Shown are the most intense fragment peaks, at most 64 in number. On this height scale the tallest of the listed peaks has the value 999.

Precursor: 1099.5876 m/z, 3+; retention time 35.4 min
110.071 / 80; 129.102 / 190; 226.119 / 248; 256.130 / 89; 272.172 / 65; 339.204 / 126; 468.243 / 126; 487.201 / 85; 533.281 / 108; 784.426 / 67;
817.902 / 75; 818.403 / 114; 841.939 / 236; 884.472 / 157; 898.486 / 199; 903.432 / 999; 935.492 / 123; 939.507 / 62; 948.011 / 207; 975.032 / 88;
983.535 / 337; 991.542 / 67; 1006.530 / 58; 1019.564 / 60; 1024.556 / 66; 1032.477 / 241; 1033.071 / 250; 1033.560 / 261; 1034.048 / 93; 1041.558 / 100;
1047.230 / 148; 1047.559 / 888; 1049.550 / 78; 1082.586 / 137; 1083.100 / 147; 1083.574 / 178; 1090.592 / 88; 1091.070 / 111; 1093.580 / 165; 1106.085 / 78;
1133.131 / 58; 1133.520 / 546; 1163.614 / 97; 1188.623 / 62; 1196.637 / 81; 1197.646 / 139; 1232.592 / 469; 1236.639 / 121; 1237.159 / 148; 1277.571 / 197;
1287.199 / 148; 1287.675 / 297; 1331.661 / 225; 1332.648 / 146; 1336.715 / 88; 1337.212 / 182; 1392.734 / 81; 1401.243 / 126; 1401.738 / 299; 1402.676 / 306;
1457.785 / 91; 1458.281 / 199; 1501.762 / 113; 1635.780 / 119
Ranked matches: {"KAPGKSSAEQVLGTNVDIVAVVTEPGTDFNPR": "90%"}
PTMs: none | Mass error: +11.0 ppm | Bonds covered: 12 of 31 | Source protein: Small ribosomal subunit biogenesis GTPase RsgA (rsgA, B2UNU0) | Location: 100-131 | Stretches of unproven order: K1-V11, L12-V16, P25-D28, F29-N30, P31-R32
Peak assignments:
226.119	internal-APG
256.130	internal-PGT
272.172	y2
533.281	y4
784.426	b16^2
841.939	b17^2
898.486	b18^2
903.432	y8
939.507	b19-17^2
948.011	b19^2
975.032	b20-17^2
983.535	b20^2
1024.556	b21-17^2
1032.477	y9
1033.071	b21^2
1083.574	b11
1093.580	p-18^3
1133.131	b23^2
1133.520	y10
1197.646	b24^2
1232.592	y11
1237.159	b25-18^2
1331.661	y12
1336.715	b14-18
1402.676	y13
1501.762	y14

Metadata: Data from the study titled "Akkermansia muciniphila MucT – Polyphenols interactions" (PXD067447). The sample was obtained from Akkermansia muciniphila ATCC BAA-835. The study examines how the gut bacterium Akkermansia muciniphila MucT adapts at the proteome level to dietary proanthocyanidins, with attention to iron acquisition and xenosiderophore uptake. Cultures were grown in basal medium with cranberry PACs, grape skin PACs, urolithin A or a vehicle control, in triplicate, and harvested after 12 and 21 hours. Sample details: strain: MucT (ATCC BAA-835); material: cells; medium: basal medium; treatment: vehicle control; time: 21 h. Cleaved with trypsin. The instrument in this experiment was Orbitrap Exploris 480; ions were fragmented by HCD.